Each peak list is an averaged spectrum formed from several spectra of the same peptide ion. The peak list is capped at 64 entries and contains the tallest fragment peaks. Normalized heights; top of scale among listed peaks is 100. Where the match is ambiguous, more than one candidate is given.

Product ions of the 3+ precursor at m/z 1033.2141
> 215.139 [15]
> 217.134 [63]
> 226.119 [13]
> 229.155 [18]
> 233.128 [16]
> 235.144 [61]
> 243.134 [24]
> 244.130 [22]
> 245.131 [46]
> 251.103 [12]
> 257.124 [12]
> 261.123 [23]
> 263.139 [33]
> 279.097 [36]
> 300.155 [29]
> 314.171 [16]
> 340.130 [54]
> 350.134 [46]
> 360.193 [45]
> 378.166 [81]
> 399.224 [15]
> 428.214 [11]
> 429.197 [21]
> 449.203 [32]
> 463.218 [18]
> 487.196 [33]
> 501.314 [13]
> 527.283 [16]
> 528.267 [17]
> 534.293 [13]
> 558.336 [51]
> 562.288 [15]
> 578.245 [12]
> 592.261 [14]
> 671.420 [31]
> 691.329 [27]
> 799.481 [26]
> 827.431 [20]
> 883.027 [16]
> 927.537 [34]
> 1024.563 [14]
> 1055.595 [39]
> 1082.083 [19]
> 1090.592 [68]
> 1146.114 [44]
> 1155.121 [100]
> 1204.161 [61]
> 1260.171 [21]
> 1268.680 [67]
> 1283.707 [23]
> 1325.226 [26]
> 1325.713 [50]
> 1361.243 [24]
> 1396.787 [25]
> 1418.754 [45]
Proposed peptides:
#1 VYDALEVQN[Deamidated]GNERLVLEVQQQLGGGIVR: 0.85
#2 VYDALEVQNGN[Deamidated]ERLVLEVQQQLGGGIVR: 0.15
The site of the modification is ambiguous.
Calculated mass: 3096.6204 Da; Explained intensity: 68%; Cleavages seen: 15 of 27
Ion assignments, assuming the first:
378.166  b3
1090.592  y20^2
1268.680  y23^2
1204.161  y22^2
235.144  a2
558.336  y6
1325.713  y24^2 isotope
350.134  internal-YDA
245.131  b2-H2O
1146.114  y21-NH3^2
1055.595  y10
279.097  internal-YD
927.537  y9
263.139  b2
449.203  b4
671.420  y7
300.155  internal-DAL
691.329  b6
1325.226  y24^2
799.481  y8
1396.787  y13
243.134  internal-LE
1283.707  y12
429.197  internal-DALE
1260.171  y23-NH3^2
1082.083  y20-NH3^2
463.218  internal-YDAL
883.027  y16^2
314.171  internal-ALE
215.139  internal-LE-CO
562.288  b5
1024.563  y19-NH3^2
501.314  y5
534.293  a5
257.124  internal-QQ
251.103  internal-YD-CO

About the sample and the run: The sample was taken from Escherichia coli. Acquired with HCD fragmentation.